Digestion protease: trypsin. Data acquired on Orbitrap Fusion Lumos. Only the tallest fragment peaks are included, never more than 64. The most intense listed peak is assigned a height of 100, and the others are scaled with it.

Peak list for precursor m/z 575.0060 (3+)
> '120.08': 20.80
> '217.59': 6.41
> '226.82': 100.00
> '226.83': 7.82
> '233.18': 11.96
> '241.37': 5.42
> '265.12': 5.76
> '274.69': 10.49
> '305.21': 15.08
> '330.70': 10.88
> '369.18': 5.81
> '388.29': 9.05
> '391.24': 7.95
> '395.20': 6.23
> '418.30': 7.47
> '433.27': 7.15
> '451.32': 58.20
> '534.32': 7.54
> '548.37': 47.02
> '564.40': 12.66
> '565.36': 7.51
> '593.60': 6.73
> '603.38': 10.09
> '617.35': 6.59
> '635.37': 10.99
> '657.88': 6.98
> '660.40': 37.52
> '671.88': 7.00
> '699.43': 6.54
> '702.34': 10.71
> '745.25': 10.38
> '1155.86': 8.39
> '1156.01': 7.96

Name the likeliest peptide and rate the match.
(tmtpro)-IGQGPAEAFPK(tmtpro), confident

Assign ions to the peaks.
[(120.08, "F immonium"), (274.69, "y2++"), (305.21, "whole tag"), (369.18, "internal-PAEA"), (418.30, "b1"), (451.32, "y1"), (548.37, "y2"), (603.38, "b3"), (660.40, "b4")]

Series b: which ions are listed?
b1, b3 and b4.